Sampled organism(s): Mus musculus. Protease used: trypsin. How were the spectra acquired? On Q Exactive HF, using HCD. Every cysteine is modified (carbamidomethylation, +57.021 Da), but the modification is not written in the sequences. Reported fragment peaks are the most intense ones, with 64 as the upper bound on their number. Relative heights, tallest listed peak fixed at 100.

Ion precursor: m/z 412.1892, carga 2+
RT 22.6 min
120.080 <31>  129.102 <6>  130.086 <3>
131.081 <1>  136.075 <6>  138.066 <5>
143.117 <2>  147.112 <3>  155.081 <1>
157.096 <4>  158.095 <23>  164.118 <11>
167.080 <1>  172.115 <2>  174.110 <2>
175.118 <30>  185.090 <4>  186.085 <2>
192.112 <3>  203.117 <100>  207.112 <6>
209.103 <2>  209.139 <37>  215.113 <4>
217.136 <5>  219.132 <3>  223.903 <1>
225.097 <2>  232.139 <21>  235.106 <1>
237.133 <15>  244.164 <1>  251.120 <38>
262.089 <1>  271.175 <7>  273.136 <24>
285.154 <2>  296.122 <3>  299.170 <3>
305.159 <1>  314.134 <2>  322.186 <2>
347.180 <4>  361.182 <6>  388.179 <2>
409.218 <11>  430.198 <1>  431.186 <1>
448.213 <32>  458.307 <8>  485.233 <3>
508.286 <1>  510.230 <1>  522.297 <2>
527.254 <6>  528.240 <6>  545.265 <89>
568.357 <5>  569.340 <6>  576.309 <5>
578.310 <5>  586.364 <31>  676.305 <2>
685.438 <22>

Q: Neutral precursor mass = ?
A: 822.364 Da; that is (m/z − 1.00728) times 2.

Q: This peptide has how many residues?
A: 7 residues.

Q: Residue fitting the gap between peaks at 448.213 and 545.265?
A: Gap 97.052: proline (P), residue mass 97.053.

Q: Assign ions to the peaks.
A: 175.12 is y1; 232.14 is y2; 361.18 is y3; 448.21 is y4; 545.27 is y5; 273.14 is y5(2+); 676.31 is y6; 215.11 is y2-NH3; 430.20 is y4-H2O; 431.19 is y4-NH3; 527.25 is y5-H2O; 528.24 is y5-NH3; 251.12 is a2; 157.10 is internal PS-CO; 167.08 is internal PS-H2O; 185.09 is internal PS; 296.12 is internal PSE-H2O; 314.13 is internal PSE; 120.08 is immonium F

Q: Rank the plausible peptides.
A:
  FMPSEGR, 99%